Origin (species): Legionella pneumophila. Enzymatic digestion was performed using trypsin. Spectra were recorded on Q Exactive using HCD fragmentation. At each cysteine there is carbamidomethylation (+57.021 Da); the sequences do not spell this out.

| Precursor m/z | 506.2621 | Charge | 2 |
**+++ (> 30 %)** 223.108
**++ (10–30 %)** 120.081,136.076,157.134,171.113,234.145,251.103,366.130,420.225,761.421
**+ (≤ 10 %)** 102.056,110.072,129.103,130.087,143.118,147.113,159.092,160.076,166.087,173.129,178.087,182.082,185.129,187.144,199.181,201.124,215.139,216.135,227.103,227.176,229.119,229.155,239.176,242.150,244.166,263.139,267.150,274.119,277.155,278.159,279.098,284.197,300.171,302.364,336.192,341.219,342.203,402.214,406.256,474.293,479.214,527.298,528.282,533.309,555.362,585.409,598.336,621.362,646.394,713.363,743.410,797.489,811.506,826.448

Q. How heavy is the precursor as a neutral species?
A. The value is 1010.510 Da, the product of (m/z − 1.00728) and 2.

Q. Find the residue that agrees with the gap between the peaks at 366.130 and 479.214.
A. Gap 113.084: leucine or isoleucine (L/I), residue mass 113.084.

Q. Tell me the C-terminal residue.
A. It is lysine (K).

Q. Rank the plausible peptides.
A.
- SYDLIWSK, 99%

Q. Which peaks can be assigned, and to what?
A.
  223.108 a2
  761.421 y6
  420.225 y3
  136.076 imm Y
  234.145 y2
  366.130 b3
  251.103 b2
  342.203 internal DLI
  229.119 internal DL
  533.309 y4
  646.394 y5
  159.092 imm W
  129.103 y1-H2O
  147.113 y1
  201.124 internal DL-CO
  279.098 internal YD
  130.087 y1-NH3
  528.282 internal DLIW
  300.171 internal IW
  216.135 y2-H2O
  402.214 y3-H2O
  199.181 internal LI-CO
  743.410 y6-H2O
  274.119 internal WS
  479.214 b4
  227.176 internal LI

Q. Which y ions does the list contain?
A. y1, y2, y3, y4, y5 and y6.

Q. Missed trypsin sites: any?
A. No missed sites.

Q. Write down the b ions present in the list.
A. b2, b3 and b4.